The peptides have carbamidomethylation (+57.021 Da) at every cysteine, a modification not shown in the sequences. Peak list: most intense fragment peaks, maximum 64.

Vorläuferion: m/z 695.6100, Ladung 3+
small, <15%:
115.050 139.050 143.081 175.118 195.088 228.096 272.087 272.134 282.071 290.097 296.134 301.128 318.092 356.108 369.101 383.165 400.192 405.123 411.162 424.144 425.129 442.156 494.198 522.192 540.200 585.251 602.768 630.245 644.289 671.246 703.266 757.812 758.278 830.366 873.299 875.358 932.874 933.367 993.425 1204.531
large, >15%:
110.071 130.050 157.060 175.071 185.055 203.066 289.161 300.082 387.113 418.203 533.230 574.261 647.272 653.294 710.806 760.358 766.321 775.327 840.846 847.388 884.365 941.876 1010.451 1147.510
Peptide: DSDSMEDTGHYSINDENR, probable, 90%
Matched intensity: 83%
Backbone bonds with an ion: 16 of 17
Measured neutral mass: 2083.808 Da
Order not shown by the fragments: D1-S2
Explained peaks: 175.118: y1, 289.161: y2, 418.203: y3, 533.230: y4, 647.272: y5, 760.358: y6, 847.388: y7, 1010.451: y8, 1147.510: y9, 574.261: y9^2+, 1204.531: y10, 602.768: y10^2+, 653.294: y11^2+, 710.806: y12^2+, 775.327: y13^2+, 840.846: y14^2+, 884.365: y15^2+, 941.876: y16^2+, 203.066: b2, 318.092: b3, 405.123: b4, 272.134: y2-NH3, 400.192: y3-H2O, 630.245: y5-NH3, 830.366: y7-NH3, 993.425: y8-NH3, 644.289: y11-H2O^2+, 766.321: y13-H2O^2+, 875.358: y15-H2O^2+, 932.874: y16-H2O^2+, 933.367: y16-NH3^2+, 185.055: b2-H2O, 300.082: b3-H2O, 387.113: b4-H2O, 175.071: a2, 290.097: a3, 195.088: GH internal, 296.134: TGH internal, 301.128: HY internal, 411.162: DTGH internal, 110.071: H immonium

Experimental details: Species of origin: Homo sapiens. Protease for the digest: trypsin. The fragmentation method was HCD.